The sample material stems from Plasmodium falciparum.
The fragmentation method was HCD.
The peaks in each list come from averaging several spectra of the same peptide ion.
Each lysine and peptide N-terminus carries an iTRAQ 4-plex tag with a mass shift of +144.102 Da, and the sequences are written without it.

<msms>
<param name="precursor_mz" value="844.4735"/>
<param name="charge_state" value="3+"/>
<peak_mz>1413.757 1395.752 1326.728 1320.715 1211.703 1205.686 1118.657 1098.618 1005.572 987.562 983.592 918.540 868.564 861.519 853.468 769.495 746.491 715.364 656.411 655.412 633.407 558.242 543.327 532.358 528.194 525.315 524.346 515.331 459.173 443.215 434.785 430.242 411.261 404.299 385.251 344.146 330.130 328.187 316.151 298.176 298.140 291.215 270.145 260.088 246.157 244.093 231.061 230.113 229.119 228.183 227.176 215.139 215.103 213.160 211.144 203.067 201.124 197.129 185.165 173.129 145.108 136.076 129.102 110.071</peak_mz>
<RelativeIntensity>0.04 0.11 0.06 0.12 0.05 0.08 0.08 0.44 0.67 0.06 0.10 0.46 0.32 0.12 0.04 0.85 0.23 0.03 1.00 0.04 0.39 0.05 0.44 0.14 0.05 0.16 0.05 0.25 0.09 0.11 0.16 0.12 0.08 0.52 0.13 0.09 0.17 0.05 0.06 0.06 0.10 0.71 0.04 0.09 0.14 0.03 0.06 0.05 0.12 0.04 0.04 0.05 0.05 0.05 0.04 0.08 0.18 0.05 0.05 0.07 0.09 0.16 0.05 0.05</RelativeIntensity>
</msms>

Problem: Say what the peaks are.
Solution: 291.215 = y1+ +K; 404.299 = y2+ +L; 532.358 = y3+ +Q; 633.407 = y4+ +T; 746.491 = y5+ +L; 861.519 = y6+ +D; 918.540 = y7+ +G; 1005.572 = y8+ +S; 1118.657 = y9+ +L; 1205.686 = y10+ +S; 1320.715 = y11+ +D; 246.157 = b1+ +T; 430.242 = b3+ +PS; 543.327 = b4+ +L; 656.411 = b5+ +L; 769.495 = b6+ +L; 868.564 = b7+ +V; 983.592 = b8+ +D; 1098.618 = b9+ +D; 1211.703 = b10+ +I; 1326.728 = b11+ +D; 1413.757 = b12+ +S; 515.331 = y3-NH3+; 987.562 = y8-H2O+; 525.315 = b4-H2O+; 1395.752 = b12-H2O+; 173.129 = internal-SL-CO; 185.165 = internal-LV-CO; 197.129 = internal-LT-H2O; 201.124 = internal-SL; 203.067 = internal-DS; 213.160 = internal-LV; 215.103 = internal-VD; 215.139 = internal-LT; 227.176 = internal-LL; 229.119 = internal-DI; 230.113 = internal-TQ; 231.061 = internal-DD; 260.088 = internal-SGD; 298.140 = internal-IDS-H2O; 298.176 = internal-PSL; 316.151 = internal-IDS; 328.187 = internal-LVD; 330.130 = internal-VDD; 344.146 = internal-DDI; 411.261 = internal-PSLL; 443.215 = internal-LVDD; 459.173 = internal-DDID; 524.346 = internal-PSLLL; 145.108 = whole tag

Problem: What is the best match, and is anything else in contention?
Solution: TPSLLLVDDIDSLSGDLTQLK
Est. probability: 99%